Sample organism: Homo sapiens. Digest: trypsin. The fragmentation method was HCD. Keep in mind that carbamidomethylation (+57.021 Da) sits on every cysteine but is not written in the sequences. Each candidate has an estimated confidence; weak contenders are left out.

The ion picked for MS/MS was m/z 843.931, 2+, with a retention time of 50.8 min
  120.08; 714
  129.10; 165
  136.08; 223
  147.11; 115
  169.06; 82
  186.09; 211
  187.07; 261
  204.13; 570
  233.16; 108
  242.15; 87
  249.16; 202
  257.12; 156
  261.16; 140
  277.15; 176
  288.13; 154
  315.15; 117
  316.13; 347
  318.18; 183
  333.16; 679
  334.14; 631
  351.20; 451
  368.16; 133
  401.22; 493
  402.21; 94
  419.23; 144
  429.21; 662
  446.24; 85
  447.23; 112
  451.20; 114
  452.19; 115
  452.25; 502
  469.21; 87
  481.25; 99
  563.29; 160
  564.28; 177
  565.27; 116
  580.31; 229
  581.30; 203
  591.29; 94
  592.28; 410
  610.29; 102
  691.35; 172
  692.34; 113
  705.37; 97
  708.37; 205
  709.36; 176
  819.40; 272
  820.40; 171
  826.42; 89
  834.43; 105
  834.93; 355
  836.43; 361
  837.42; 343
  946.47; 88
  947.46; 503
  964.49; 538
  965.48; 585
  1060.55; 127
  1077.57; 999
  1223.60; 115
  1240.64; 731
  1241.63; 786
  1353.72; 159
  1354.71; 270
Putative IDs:
1) Q[+0.9840]GFLYLQQQQTFGK, 99%
Mods: deamidation on Q1
Chemical formula: C78H115N19O23
Share of listed intensity explained: 67%
Backbone bonds with an ion: 12 of 13
Protein match: Docking protein 2 (DOK2, O60496)
Residues: 8-21
Protein's organism: Homo sapiens
Observed mass: 1685.847 Da
Residues whose order the peaks leave open: Q1-G2
What each peak is: 147.11 y1 | 204.13 y2 | 351.20 y3 | 452.25 y4 | 580.31 y5 | 708.37 y6 | 836.43 y7 | 964.49 y8 | 1077.57 y9 | 1240.64 y10 | 1353.72 y11 | 187.07 b2 | 334.14 b3 | 447.23 b4 | 610.29 b5 | 129.10 y1-H2O | 563.29 y5-NH3 | 691.35 y6-NH3 | 819.40 y7-NH3 | 946.47 y8-H2O | 947.46 y8-NH3 | 1060.55 y9-NH3 | 169.06 b2-H2O | 316.13 b3-H2O | 429.21 b4-H2O | 592.28 b5-H2O | 419.23 a4 | 834.93 parent-H2O^2+ | 233.16 int FL-CO | 242.15 int LQ | 249.16 int LY-CO | 257.12 int QQ | 261.16 int FL | 277.15 int LY | 318.18 int GFL | 481.25 int GFLY | 120.08 immonium F | 136.08 immonium Y